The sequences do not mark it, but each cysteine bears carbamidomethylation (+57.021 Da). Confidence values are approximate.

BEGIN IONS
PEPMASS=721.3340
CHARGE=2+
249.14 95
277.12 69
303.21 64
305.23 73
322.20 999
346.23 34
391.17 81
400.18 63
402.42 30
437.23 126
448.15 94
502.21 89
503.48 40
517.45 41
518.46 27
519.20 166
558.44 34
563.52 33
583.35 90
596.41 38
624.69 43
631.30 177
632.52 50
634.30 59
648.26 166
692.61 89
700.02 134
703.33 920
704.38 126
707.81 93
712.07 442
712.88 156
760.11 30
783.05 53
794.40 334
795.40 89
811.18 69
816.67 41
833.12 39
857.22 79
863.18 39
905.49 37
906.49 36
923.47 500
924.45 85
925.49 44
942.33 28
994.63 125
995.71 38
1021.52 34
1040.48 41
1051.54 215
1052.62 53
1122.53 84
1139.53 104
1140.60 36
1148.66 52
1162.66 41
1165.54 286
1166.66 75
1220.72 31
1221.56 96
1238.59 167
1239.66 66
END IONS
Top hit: (+26)-SYNGAEYNDVVGK - moderate
What each peak is:
| m/z | ion |
|---|---|
| 923.47 | y8 |
| 712.07 | parent-H2O++ |
| 794.40 | y7 |
| 1165.54 | y11 |
| 1051.54 | y10 |
| 631.30 | y6 |
| 1238.59 | b11 |
| 648.26 | b6 |
| 519.20 | b5 |
| 994.63 | y9 |
| 1139.53 | b10 |
| 1221.56 | b11-NH3 |
| 249.14 | a2 |
| 448.15 | b4 |
| 583.35 | y11++ |
| 795.40 | y7 13C |
| 502.21 | b5-NH3 |
| 924.45 | y8 13C |
| 1122.53 | b10-NH3 |
| 391.17 | b3 |
| 1166.66 | y11 13C |
| 277.12 | b2 |
| 811.18 | b7 |
| 1239.66 | b11 13C |
| 303.21 | y3 |
| 1052.62 | y10 13C |
| 1040.48 | b9 |
| 995.71 | y9 13C |
| 905.49 | y8-H2O |
| 1140.60 | b10 13C |

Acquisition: The sample derives from Arabidopsis thaliana. Proteolytic enzyme: trypsin. Recorded on LTQ Orbitrap Velos. Low-resolution MS/MS; allow 0.5 m/z on fragment masses.